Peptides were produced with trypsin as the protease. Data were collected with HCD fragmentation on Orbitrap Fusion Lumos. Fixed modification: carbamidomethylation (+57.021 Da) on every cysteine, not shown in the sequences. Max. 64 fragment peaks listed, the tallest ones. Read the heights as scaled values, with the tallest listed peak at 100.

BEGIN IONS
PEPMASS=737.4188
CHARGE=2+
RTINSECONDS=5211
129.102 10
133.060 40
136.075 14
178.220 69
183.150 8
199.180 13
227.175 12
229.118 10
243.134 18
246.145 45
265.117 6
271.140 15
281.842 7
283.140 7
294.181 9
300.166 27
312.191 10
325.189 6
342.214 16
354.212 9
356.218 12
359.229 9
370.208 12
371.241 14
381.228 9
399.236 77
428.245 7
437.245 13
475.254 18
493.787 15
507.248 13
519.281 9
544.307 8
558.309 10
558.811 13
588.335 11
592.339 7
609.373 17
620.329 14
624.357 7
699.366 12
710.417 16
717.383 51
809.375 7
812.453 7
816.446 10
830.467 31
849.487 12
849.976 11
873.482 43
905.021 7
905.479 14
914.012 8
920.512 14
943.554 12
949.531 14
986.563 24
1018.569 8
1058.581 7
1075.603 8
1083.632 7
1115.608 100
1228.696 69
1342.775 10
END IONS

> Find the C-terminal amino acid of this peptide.
Residue: asparagine (N).

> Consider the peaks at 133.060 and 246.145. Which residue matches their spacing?
The match is leucine or isoleucine (L/I): gap 113.085, residue mass 113.084.

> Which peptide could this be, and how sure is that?
GK(gg)VPITYLELLN 99%

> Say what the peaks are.
b9 1115.608, b3 399.236, b10 1228.696, internal PITYLE 717.383, y2 246.145, b7 873.482, y1 133.060, b2 300.166, b8 986.563, internal PITY 475.254, internal LE 243.134, b5 609.373, internal K(gg)V 342.214, b6 710.417, b8^2+ 493.787, Y immonium 136.075, a3 371.241, b7^2+ 437.245, internal TYLE 507.248, b9^2+ isotope 558.811, internal LL-28 199.180, internal LEL 356.218, internal LL 227.175, internal PITYL 588.335, b9^2+ 558.309, y2-17 229.118, internal PIT 312.191, y3 359.229, internal PIT-18 294.181, internal YLEL 519.281, b3-18 381.228, y9 1075.603, b5-17 592.339, y9-17 1058.581, b7-18^2+ 428.245, b2-17 283.140, internal TY 265.117